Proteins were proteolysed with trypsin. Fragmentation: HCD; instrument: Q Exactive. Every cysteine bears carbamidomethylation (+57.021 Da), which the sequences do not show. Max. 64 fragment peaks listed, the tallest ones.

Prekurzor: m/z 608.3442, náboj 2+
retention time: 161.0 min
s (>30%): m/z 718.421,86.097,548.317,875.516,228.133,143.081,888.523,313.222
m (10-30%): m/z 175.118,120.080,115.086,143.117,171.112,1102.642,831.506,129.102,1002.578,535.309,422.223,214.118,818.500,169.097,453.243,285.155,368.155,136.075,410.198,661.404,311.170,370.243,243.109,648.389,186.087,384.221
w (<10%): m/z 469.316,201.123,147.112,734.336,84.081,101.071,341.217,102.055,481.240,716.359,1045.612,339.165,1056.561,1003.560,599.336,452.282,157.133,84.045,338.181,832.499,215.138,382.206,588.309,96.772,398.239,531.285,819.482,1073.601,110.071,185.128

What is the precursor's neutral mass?
Evaluating 2 × (m/z − 1.00728) gives 1214.674 Da.

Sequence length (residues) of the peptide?
The peptide has 12 residues.

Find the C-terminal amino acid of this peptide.
Arginine [R].

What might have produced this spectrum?
AAANGLGLPLYR
Match probability: 99%

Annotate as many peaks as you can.
ion	m/z
L/I immonium	86.097
a2	115.086
Y immonium	136.075
b2	143.081
internal GL-CO	143.117
internal GL	171.112
y1	175.118
internal AN	186.087
b3	214.118
internal GLG	228.133
internal ANG	243.109
internal NGL	285.155
y2	338.181
internal GLGL	341.217
b5-NH3	368.155
b6-NH3	481.240
y4-NH3	531.285
y4	548.317
parent-H2O^2+	599.336
y5	661.404
y6	718.421
y7	831.506
y8	888.523
y9	1002.578
y10	1073.601